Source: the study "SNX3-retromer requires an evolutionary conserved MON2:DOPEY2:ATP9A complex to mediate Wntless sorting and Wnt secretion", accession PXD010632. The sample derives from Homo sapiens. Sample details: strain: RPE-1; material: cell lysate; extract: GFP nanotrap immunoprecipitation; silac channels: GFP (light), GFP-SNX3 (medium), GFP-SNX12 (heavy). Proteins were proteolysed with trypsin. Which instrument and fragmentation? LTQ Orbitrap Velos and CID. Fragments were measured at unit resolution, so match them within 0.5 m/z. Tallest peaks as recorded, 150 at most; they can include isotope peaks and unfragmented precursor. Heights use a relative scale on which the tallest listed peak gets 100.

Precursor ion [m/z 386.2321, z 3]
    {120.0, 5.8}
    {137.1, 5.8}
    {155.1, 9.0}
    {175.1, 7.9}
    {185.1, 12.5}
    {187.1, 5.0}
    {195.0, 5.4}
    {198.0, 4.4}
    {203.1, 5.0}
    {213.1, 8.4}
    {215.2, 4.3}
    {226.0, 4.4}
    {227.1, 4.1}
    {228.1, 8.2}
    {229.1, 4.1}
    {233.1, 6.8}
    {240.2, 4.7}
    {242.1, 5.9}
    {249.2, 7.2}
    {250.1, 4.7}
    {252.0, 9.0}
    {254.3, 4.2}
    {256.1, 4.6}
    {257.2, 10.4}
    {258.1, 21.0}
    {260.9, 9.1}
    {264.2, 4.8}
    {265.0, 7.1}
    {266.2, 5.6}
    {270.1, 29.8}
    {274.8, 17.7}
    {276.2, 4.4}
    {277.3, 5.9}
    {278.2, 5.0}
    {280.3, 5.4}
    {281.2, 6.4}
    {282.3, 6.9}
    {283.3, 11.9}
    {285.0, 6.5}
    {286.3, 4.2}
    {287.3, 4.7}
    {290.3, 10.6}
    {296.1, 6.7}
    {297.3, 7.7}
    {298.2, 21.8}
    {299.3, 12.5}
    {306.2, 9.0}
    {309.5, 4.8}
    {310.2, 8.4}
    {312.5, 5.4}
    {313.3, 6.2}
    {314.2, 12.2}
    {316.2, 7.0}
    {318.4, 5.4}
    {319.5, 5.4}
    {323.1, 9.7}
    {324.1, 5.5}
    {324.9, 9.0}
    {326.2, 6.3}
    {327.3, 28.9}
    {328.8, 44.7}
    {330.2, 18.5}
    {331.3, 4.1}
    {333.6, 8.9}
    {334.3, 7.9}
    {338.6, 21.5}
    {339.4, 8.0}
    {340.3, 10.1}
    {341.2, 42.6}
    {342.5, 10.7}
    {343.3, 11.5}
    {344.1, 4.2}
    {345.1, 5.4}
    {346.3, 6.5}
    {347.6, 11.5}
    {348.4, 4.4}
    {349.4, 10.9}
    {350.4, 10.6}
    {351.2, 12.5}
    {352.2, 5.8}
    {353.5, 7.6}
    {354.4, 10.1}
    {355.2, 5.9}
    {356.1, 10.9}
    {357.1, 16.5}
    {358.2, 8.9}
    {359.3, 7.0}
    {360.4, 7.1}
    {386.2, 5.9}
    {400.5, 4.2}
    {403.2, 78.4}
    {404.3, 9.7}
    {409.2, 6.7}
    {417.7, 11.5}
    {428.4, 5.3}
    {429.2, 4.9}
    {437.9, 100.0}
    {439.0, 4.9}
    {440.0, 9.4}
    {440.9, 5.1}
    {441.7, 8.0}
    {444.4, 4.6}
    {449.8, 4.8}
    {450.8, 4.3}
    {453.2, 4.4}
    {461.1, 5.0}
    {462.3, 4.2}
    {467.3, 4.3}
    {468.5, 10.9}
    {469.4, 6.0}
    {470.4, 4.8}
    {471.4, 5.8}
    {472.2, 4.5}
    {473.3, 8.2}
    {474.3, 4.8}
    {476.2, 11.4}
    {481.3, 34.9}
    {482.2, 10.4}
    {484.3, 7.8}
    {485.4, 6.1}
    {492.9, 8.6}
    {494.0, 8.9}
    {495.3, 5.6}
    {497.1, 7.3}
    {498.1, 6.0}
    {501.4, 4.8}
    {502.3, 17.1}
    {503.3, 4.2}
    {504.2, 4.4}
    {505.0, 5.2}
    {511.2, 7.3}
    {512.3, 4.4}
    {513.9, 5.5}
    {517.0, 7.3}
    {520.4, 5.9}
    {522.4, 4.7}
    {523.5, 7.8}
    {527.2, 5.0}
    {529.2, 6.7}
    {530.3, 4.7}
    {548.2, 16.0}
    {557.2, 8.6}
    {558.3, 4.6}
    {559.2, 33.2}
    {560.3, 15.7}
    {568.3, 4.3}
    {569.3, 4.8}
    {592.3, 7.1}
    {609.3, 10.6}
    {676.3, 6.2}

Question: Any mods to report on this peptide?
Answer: Yes, specifically a heavy SILAC label on K1 and a heavy SILAC label on K9.

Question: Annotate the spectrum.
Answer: 155.1: y1 +K[+8.0142], 283.3: y2 +Q, 481.3: y4 +VV, 609.3: y5 +Q, 417.7: y7++ +PQ, 323.1: b2 +K[+8.0142]W, 548.2: b4 +PQ, 274.8: b4++, 676.3: b5 +Q, 338.6: b5++, 437.9: b7++ +VV, 403.2: b3-NH3, 404.3: b3-NH3 iso1, 482.2: y4 iso1

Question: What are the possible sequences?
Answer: K[+8.0142]WPQQVVQK[+8.0142]
Probability correct: 90%

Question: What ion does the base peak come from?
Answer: That peak, m/z 437.9, is b7++: the first 7 residues (KWPQQVV), charge 2+.

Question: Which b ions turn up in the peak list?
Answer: b2, b4, b5 and b7.

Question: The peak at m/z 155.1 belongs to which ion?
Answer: Peak m/z 155.1 -> y1: the last residue (K), charge 1+.